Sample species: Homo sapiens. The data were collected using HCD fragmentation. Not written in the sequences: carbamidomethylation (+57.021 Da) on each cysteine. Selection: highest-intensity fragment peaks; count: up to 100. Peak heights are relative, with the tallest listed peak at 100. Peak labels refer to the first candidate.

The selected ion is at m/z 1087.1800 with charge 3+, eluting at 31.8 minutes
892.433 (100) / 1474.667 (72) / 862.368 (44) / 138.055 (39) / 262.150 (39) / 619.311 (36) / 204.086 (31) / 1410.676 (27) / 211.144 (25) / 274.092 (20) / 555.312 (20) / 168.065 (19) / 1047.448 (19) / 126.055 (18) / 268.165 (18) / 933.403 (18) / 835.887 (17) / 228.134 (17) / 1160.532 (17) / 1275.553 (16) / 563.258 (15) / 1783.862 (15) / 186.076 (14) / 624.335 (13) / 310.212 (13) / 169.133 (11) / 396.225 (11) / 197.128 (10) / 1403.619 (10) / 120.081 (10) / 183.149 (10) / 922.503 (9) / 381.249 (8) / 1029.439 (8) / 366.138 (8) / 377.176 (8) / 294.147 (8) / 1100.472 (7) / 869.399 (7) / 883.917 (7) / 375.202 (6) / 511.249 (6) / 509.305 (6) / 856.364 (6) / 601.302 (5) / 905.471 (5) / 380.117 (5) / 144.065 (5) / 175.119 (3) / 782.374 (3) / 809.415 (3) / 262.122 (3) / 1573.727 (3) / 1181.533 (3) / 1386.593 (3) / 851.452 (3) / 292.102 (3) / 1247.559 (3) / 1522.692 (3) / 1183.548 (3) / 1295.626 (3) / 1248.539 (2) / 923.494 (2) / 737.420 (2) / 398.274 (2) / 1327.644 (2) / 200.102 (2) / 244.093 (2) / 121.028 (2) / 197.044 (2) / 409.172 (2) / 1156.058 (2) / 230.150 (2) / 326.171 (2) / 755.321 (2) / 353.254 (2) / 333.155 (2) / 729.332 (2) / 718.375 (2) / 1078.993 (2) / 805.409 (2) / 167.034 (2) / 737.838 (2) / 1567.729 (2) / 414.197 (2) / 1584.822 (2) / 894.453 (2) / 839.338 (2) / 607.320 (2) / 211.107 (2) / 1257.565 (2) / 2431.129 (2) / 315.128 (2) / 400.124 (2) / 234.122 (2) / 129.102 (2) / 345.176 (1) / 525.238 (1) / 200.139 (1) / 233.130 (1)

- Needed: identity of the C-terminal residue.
  Arginine, R.

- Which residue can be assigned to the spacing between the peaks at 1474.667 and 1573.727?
  Taking the difference yields 99.060, in agreement with valine (V), residue mass 99.068.

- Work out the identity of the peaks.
  175.119: y1, 262.150: y2, 377.176: y3, 563.258: y4, 862.368: y7, 933.403: y8, 1047.448: y9, 1160.532: y10, 1275.553: y11, 1403.619: y12, 1474.667: y13, 737.838: y13++, 1573.727: y14, 835.887: y15++, 1783.862: y16, 892.433: y16++, 1029.439: y9-H2O, 1386.593: y12-NH3, 883.917: y16-NH3++, 169.133: int(PV-CO), 183.149: int(IP-CO), 197.128: int(PV), 200.102: int(AQ), 200.139: int(KA), 211.144: int(IP), 228.134: int(LN), 244.093: int(QD), 268.165: int(PVA), 310.212: int(IPV), 315.128: int(AQD), 381.249: int(AIPV), 396.225: int(PVAQ), 414.197: int(ELNG), 511.249: int(PVAQD), 624.335: int(PVAQDL)

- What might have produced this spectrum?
  HM[+15.9949]ESEELNGAYKAIPVAQDLNAPSDWDSR
ID confidence: 0.85

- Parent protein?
  Osteopontin (SPP1, P10451), residues 192 to 220.

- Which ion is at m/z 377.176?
  m/z 377.176 is identified as y3, representing the last 3 residues (DSR), charge 1+.

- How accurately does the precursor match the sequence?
  Since the calculated m/z is 1087.1702, the error works out to +9.0 ppm.